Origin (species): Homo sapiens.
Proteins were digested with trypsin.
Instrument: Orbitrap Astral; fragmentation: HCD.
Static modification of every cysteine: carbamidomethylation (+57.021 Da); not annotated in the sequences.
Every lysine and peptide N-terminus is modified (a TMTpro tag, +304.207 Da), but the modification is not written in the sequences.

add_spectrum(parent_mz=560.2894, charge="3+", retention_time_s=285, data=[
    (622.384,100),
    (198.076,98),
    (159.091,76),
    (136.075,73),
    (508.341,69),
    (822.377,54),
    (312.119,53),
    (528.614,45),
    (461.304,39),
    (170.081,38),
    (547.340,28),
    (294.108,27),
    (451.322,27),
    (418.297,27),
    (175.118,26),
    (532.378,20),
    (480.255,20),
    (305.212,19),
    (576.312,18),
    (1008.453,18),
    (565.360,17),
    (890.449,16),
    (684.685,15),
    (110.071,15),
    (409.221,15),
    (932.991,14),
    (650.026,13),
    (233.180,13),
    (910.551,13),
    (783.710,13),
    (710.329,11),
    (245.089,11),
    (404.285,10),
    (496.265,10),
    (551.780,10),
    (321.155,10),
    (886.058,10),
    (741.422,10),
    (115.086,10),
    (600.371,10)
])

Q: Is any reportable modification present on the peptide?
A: None.

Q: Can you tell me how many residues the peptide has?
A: 9 residues long.

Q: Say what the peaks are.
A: {"y1 +K": 451.322, "y2 +G": 508.341, "b5": 822.377, "b6 +W": 1008.453, "Imm-Y": 136.075, "Imm-W": 159.091, "intact tag": 305.212}

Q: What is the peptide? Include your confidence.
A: TEDGDWYGK [98%]

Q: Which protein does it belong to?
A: Schlafen family member 5 (SLFN5, Q08AF3), residues 656 to 664; the same sequence is also encoded elsewhere (other genes: 1).